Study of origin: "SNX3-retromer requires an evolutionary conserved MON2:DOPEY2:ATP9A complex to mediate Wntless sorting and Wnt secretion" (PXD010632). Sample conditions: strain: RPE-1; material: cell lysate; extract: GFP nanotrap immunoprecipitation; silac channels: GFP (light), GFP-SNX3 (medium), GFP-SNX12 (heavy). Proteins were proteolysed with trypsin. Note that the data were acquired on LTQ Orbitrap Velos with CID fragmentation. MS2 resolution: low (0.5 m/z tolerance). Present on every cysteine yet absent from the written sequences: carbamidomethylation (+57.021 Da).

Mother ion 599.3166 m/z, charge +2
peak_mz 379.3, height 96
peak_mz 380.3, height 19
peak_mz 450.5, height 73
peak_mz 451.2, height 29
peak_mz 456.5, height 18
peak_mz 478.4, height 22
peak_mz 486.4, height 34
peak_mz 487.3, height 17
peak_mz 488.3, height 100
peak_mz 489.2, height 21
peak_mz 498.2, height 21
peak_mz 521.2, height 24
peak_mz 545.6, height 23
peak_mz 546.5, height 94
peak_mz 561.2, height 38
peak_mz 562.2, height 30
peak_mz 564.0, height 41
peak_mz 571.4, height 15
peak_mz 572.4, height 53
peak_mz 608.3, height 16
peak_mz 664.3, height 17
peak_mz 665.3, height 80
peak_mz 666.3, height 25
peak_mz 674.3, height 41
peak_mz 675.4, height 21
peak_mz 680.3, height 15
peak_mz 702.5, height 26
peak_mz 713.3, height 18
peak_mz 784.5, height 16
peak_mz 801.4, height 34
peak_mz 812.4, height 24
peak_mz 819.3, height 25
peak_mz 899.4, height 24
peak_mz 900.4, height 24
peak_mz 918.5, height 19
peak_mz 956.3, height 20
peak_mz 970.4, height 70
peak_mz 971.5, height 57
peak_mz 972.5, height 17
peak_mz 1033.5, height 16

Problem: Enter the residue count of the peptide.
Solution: Residue count: 12.

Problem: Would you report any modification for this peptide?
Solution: Yes. Modification(s): a heavy SILAC label on R12.

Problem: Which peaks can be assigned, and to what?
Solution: 379.3 [y3], 380.3 [y3 M+1], 450.5 [y9^2], 521.2 [y5], 608.3 [y6], 665.3 [y7], 666.3 [y7 M+1], 801.4 [b9-18], 812.4 [y8], 819.3 [b9], 899.4 [y9], 970.4 [y10]

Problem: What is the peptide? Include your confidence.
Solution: QVASFGSAAPPR(+10.01) (confident)

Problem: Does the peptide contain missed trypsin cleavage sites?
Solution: No missed sites.

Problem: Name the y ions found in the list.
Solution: y3, y5, y6, y7, y8, y9 and y10.

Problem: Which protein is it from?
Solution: Protein mono-ADP-ribosyltransferase PARP4 (PARP4, Q9UKK3), residues 1346 to 1357.